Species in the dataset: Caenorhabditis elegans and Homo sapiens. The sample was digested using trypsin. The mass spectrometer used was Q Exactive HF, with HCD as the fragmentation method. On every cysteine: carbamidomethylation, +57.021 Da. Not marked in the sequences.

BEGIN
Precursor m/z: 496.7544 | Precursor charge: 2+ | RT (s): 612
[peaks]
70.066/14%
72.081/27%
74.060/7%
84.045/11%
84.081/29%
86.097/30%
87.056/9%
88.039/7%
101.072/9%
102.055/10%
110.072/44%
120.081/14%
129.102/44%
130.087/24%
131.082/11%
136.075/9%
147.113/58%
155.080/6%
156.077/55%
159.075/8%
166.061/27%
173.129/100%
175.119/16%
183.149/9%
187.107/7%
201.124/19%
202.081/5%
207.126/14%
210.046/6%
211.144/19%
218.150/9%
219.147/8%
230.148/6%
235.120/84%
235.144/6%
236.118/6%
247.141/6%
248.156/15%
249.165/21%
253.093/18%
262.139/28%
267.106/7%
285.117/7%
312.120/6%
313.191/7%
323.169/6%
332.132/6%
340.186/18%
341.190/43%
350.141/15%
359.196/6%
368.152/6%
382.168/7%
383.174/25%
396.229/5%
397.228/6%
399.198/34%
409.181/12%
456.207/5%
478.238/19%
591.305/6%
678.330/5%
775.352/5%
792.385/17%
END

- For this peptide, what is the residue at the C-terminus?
  Lysine [K].

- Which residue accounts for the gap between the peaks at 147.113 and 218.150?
  The distance between the peaks is 71.037, which fits the residue mass of alanine (A), 71.037.

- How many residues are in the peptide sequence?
  10 residues long.

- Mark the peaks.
  84.045 immonium Q-NH3, 84.081 immonium K-NH3, 86.097 immonium L/I, 87.056 immonium N, 101.072 immonium Q, 129.102 y1-H2O, 130.087 y1-NH3, 147.113 y1, 173.129 a2, 201.124 b2, 218.150 y2, 591.305 y6, 775.352 b8, 792.385 y8

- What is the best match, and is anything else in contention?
  SINSSSQAAK
Est. probability: 99%
Also possible: none

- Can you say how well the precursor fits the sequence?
  Since the calculated m/z is 496.7540, the error works out to +0.8 ppm.

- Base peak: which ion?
  At m/z 173.129 the ion is a2, which denotes the first 2 residues (SI), charge 1+, minus CO.

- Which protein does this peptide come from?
  Tetratricopeptide repeat protein 7 N-terminal domain-containing protein (ttc-7, H2KYB6, Caenorhabditis elegans), residues 201 to 210.